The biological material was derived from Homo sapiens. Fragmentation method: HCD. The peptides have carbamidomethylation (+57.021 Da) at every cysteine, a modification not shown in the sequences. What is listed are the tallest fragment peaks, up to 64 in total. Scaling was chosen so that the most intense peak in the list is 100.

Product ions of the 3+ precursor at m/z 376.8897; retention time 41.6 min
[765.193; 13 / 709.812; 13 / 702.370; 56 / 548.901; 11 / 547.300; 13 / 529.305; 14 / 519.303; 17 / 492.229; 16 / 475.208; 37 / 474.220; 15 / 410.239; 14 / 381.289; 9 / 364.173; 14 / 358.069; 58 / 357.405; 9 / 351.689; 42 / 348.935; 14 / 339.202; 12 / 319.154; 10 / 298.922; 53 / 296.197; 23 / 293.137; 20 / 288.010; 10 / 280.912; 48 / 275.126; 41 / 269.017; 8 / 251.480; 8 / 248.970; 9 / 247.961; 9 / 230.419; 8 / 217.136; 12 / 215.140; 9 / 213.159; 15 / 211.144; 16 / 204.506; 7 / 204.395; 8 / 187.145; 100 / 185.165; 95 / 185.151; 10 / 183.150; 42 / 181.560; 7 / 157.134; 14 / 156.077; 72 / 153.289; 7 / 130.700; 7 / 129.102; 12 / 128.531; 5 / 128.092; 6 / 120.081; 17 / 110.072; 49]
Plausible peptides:
1. VLTLPLQAHH 99%
Mods: none
Calculated mass: 1127.6451 Da
Precursor mass error: +1.9 ppm
Matched intensity: 47%
Measured neutral mass: 1127.647 Da
Residues whose order the peaks leave open: V1-L2, T3-L4, P5-L6
Ions assigned:
110.072: immonium H
156.077: y1
185.165: a2
213.159: b2
275.126: y2-H2O
293.137: y2
296.197: b3-H2O
339.202: int. PLQ
351.689: y6 2+
364.173: y3
410.239: int. PLQA
474.220: y4-H2O
475.208: y4-NH3
492.229: y4
547.300: int. PLQAH
702.370: y6